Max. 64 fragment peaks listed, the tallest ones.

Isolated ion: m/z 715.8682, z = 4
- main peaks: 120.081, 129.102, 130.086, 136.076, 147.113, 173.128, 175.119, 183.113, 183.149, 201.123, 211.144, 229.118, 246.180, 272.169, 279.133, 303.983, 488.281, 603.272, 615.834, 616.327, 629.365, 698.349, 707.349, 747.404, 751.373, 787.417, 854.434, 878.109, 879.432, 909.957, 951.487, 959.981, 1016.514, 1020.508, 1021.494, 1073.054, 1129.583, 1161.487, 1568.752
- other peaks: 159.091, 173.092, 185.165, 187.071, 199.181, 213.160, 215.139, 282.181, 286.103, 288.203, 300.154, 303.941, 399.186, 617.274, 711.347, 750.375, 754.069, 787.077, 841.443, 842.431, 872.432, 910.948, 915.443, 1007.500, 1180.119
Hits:
1) VEAN[+0.9840]STLLNVHIVFEGEKEFDQNVK - leaning, 80%
2) VEANSTLLNVHIVFEGEKEFDQNVK via the M+1 peak - doubtful, 15%
A deamidated peptide is hard to tell from a heavier isotope of the unmodified one.
Organism: Homo sapiens
Peak annotations, taking the likeliest candidate: immonium F = 120.081, y1-H2O = 129.102, y1-NH3 = 130.086, y1 = 147.113, internal-IV-CO = 185.165, internal-AN[+0.9840] = 187.071, a2 = 201.123, internal-IV = 213.160, internal-TL = 215.139, b2 = 229.118, y2 = 246.180, b3 = 300.154, y4 = 488.281, b6 = 603.272, b7-H2O = 698.349, y6 = 750.375, y20^3 = 787.077, y20^3+i = 787.417, y22^3 = 854.434, b23^3 = 872.432, y23^3 = 878.109, y7 = 879.432, y15^2 = 909.957, y8 = 1007.500, y17^2 = 1016.514, y18^2 = 1073.054, b20^2 = 1129.583, y20^2 = 1180.119, y13 = 1568.752

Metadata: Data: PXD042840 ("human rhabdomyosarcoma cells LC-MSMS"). The sample was prepared from Homo sapiens. The sample: run type: blank. Digestion: trypsin. The instrument in this experiment was Q Exactive HF; ions were fragmented by HCD.